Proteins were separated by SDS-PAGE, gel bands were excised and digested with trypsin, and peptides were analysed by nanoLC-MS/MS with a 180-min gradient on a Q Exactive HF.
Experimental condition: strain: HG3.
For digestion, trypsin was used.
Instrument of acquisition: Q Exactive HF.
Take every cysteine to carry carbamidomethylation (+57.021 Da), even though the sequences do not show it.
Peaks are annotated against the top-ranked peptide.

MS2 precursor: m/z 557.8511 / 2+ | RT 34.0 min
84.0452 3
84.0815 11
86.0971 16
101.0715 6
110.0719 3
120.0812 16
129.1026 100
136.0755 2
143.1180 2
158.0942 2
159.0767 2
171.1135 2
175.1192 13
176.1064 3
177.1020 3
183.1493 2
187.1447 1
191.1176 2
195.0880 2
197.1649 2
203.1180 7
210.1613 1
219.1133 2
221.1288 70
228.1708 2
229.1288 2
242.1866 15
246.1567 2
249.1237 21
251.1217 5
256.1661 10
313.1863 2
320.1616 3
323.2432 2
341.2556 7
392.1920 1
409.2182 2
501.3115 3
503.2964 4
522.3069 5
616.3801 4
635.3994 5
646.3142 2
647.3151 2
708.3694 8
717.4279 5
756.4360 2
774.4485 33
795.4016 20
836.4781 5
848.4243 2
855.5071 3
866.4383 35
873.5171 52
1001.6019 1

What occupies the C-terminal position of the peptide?
Arginine, written R.

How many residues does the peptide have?
Peptide length = 10 residues.

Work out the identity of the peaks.
873.5171: y8, 774.4485: y7, 86.0971: immonium L/I, 242.1866: b2, 175.1192: y1, 84.0815: immonium K-NH3, 341.2556: b3, 717.4279: y6, 616.3801: y5, 503.2964: y4, 855.5071: y8-H2O, 501.3115: y9++, 158.0942: y1-NH3, 323.2432: b3-H2O, 756.4360: y7-H2O

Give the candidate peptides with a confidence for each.
IKVGTLTLNR
P(correct): 99%
Other candidates: none found
Likely also present: TFASGEIYAR, charge 2, m/z 557.78; its peaks: 246.1567: y2, 249.1237: b2, 320.1616: b3, 409.2182: y3, 522.3069: y4, 708.3694: y6, 795.4016: y7, 866.4383: y8